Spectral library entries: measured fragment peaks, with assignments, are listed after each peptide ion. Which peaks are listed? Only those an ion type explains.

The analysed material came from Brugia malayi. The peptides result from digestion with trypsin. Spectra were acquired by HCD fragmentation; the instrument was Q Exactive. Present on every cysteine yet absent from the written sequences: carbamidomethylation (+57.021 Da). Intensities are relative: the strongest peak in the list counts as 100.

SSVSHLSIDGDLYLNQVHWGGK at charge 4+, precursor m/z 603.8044
peak 110.071 60 <Imm-H>
peak 136.075 100 <Imm-Y>
peak 147.075 39 <a2>
peak 173.055 11 <int. DG>
peak 175.070 29 <b2>
peak 201.122 11 <int. LS>
peak 225.097 23 <int. SH>
peak 243.107 11 <int. NQ>
peak 261.154 17 <y3>
peak 288.081 16 <int. DGD>
peak 296.149 10 <int. HW-CO>
peak 324.143 14 <int. HW>
peak 324.164 11 <int. VSH>
peak 338.180 12 <int. SHL>
peak 342.175 10 <int. NQV>
peak 447.233 20 <y4>
peak 463.233 14 <y8^2+>
peak 463.732 16 <b9^2+>
peak 498.227 10 <b5>
peak 519.774 25 <y9^2+>
peak 584.288 28 <y5>
peak 601.305 22 <y10^2+>
peak 601.809 24 <y10^2+ 13C>
peak 611.309 15 <b6>
peak 680.331 11 <b7-H2O>
peak 698.340 22 <b7>
peak 746.709 14 <y20^3+>
peak 775.720 13 <y21^3+>
peak 811.416 12 <b8>
peak 925.453 15 <y8>
peak 1038.538 12 <y9>
peak 1098.492 12 <b11>
Confidence in the match: 0.99

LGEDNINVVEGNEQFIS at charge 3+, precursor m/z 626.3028
peak 101.071 5 <Imm-Q>
peak 102.055 11 <Imm-E>
peak 106.050 26 <y1>
peak 120.080 100 <Imm-F>
peak 171.112 4 <b2>
peak 172.071 5 <int. GN>
peak 201.122 6 <y2-H2O>
peak 219.132 20 <y2>
peak 228.132 8 <int. NI>
peak 230.075 5 <int. DN>
peak 244.091 5 <int. NE>
peak 283.102 19 <int. EGN-H2O>
peak 301.113 6 <int. EGN>
peak 430.153 4 <int. EGNE>
peak 512.195 5 <b5-NH3>
peak 529.221 16 <b5>
peak 642.304 6 <b6>
peak 739.321 12 <b7-NH3>
peak 756.346 15 <b7>
peak 838.386 11 <b8-NH3>
peak 855.418 24 <b8>
peak 1083.528 4 <b10>
Confidence in the match: 0.99